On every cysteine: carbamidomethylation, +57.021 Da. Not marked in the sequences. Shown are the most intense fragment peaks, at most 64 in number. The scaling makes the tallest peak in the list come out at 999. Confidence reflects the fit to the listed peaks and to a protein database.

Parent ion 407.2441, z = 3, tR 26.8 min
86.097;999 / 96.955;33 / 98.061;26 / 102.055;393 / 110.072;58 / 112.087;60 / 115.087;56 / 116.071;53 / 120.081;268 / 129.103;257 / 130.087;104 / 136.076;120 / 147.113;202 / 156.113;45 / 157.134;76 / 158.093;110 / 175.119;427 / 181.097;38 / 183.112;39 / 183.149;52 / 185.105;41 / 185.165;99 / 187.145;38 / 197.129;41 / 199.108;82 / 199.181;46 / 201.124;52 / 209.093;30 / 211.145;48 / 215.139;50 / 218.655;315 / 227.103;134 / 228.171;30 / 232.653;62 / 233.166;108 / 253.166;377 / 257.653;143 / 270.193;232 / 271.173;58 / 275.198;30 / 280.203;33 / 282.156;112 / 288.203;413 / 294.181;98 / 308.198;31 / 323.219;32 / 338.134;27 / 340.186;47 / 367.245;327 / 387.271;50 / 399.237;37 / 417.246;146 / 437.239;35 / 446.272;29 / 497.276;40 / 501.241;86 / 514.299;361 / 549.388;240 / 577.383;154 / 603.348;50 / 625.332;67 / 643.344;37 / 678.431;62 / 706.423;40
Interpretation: IRPPLEPEIR, 99%
Chemical formula: C55H94N16O15
Precursor error: +1.6 ppm
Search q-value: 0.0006
Neutral mass: 1218.710 Da
Termini: one end was not made by the enzyme
Order not fixed by the main ion series: I1-R2
Annotated peaks: 175.12 = y1; 288.20 = y2; 417.25 = y3; 514.30 = y4; 257.65 = y4^2; 643.34 = y5; 270.19 = b2; 367.25 = b3; 232.65 = b4^2; 577.38 = b5; 706.42 = b6; 158.09 = y1-17; 271.17 = y2-17; 399.24 = y3-18; 497.28 = y4-17; 625.33 = y5-18; 253.17 = b2-17; 549.39 = a5; 678.43 = a6; 183.15 = int(PL-28); 199.11 = int(EP-28); 209.09 = int(EP-18); 211.15 = int(PL); 227.10 = int(EP); 308.20 = int(PPL); 340.19 = int(PLE); 437.24 = int(PPLE); 86.10 = immonium L/I; 102.06 = immonium E; 112.09 = immonium R-17

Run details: Proteolytic enzyme: trypsin. Precursor fragmentation: HCD.